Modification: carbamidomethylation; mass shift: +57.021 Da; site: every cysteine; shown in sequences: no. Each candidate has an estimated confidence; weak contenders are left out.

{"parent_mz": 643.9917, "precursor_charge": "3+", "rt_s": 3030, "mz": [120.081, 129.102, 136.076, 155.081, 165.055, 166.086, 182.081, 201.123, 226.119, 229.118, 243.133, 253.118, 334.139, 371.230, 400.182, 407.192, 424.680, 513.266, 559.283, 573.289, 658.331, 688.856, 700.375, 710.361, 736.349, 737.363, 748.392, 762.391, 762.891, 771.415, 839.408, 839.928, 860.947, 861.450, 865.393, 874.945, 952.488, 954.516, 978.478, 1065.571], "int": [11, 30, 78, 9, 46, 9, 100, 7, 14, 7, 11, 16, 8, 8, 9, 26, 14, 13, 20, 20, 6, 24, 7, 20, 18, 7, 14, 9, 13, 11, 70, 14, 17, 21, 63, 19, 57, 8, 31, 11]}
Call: KLESDYEILERFPGAY
Match confidence: high, 99%
Modified residues: none
Monoisotopic mass: 1928.9520 Da
Mass error: +0.7 ppm
Intensity explained: 70%
Cleavages seen: 11 of 15
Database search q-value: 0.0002
Taxon: Homo sapiens
Precursor neutral mass: 1928.953 Da
Residues whose order the peaks leave open: K1-E3, S4-D5, P13-G14
Peaks accounted for: 182.081 y1, 136.076 imm Y, 839.408 y7, 865.393 b7, 952.488 y8, 978.478 b8, 407.192 y4, 688.856 b11++, 710.361 y6, 573.289 b5, 874.945 b15++, 736.349 b6, 253.118 y2, 226.119 internal-PGA, 762.891 b12++ 13C, 120.081 imm F, 1065.571 y9, 243.133 internal-LE, 762.391 b12++, 155.081 internal-PG, 371.230 b3

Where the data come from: This sample is of Homo sapiens origin. The proteins had been digested by chymotrypsin. Fragmentation was carried out by HCD, with Q Exactive as the instrument.